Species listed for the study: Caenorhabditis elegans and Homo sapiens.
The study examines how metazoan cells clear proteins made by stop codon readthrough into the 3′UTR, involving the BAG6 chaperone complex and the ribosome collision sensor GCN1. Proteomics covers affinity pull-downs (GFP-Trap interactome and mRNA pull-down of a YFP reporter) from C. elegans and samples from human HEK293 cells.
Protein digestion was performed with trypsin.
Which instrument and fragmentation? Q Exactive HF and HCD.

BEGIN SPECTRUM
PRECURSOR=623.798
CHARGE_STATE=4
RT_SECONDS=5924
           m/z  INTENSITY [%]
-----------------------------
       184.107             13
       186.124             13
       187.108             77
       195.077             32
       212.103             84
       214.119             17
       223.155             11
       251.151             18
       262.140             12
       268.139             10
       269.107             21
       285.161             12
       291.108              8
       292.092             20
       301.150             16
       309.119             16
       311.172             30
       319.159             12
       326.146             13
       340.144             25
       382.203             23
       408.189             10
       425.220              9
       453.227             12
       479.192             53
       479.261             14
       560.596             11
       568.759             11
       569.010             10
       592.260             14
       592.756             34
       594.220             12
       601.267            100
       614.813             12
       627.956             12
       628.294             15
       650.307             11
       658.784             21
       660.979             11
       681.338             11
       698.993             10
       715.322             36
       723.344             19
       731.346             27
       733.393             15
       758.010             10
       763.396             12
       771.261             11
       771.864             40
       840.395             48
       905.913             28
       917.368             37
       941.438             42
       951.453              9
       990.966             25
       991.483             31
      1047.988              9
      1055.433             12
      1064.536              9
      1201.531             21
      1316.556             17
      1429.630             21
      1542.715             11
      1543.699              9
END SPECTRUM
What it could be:
  SVNPNVAMHLIDQRPPEDC(+57.02)GDK, probability 0.99
Modified residues: carbamidomethylation on C19; Formula: C103H166N32O36S2; Calculated monoisotopic mass: 2491.1584 Da; Share of listed intensity explained: 77%; Species: Caenorhabditis elegans; Precursor neutral mass: 2491.163 Da
Fragment matches: 262.140 (y2), 319.159 (y3), 479.192 (y4), 594.220 (y5), 917.368 (y8), 1201.531 (y10), 601.267 (y10^2), 1316.556 (y11), 658.784 (y11^2), 1429.630 (y12), 715.322 (y12^2), 1542.715 (y13), 771.864 (y13^2), 840.395 (y14^2), 560.596 (y14^3), 905.913 (y15^2), 941.438 (y16^2), 627.956 (y16^3), 990.966 (y17^2), 660.979 (y17^3), 1047.988 (y18^2), 698.993 (y18^3), 731.346 (y19^3), 187.108 (b2), 301.150 (b3), 592.260 (y10-H2O^2), 592.756 (y10-NH3^2), 184.107 (internal NP-CO), 186.124 (internal VN-CO), 212.103 (internal NP), 214.119 (internal VN), 223.155 (internal HL-CO), 251.151 (internal HL), 269.107 (internal MH), 311.172 (internal VNP), 326.146 (internal NPN), 340.144 (internal AMH), 453.227 (internal AMHL), 479.261 (internal HLID), 650.307 (internal PNVAMH), 628.294 (y16^3+i)